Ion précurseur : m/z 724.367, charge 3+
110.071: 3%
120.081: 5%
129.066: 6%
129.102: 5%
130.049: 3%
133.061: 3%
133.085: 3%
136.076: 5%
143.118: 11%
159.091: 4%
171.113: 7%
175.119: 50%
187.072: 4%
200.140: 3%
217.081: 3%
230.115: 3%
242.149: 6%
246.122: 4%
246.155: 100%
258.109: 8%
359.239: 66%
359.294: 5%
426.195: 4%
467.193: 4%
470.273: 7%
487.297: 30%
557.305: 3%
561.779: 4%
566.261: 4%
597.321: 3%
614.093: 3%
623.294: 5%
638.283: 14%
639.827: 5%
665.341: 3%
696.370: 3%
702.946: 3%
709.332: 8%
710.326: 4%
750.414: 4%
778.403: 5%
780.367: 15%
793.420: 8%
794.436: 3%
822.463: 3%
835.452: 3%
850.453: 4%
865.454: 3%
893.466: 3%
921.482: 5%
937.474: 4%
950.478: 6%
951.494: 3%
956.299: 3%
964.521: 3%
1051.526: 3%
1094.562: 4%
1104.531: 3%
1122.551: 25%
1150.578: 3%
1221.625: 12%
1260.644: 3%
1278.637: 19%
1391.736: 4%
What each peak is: 175.119: y(1) +R, 246.155: y(2) +A, 359.239: y(3) +I, 487.297: y(4) +Q, 638.283: y(5) +C[+47.9847], 709.332: y(6) +A, 780.367: y(7) +A, 893.466: y(8) +L, 950.478: y(9) +G, 129.066: b(2) +AG, 258.109: b(3) +E, 793.420: b(8), 850.453: b(9) +G, 921.482: b(10) +A, 1122.551: b(13) +SGG, 561.779: b(13)++, 1221.625: b(14) +V, 1278.637: b(15) +G, 639.827: b(15)++, 1391.736: b(16) +L, 696.370: b(16)++, 470.273: y(4)-NH3, 426.195: b(5)-H2O, 1104.531: b(13)-H2O, 1260.644: b(15)-H2O, 230.115: a(3), 1094.562: a(13), 143.118: int GL-CO, 171.113: int GL, 187.072: int GE, 217.081: int ES, 242.149: int QI, 110.071: H immonium
Potential peptides: {"AGESVLVHGASGGVGLAAC[+47.9847]QIAR": "high, 90%"}
Mods: trioxidation on C19
Bond coverage: 15 of 22
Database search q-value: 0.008
From protein: Quinone oxidoreductase (CRYZ, Q08257)
Location: 148-170
Observed mass: 2170.079 Da
Order taken from the database: A1-G2, S4-H8, S11-G13

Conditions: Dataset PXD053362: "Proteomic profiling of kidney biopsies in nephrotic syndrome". The sample was obtained from Homo sapiens. Sample conditions: material: laser-microdissected kidney biopsy tissue (FFPE); clinical group: idiopathic nephrotic syndrome. Protease: trypsin. For these measurements the instrument was Orbitrap Exploris 480 and fragmentation was done by HCD.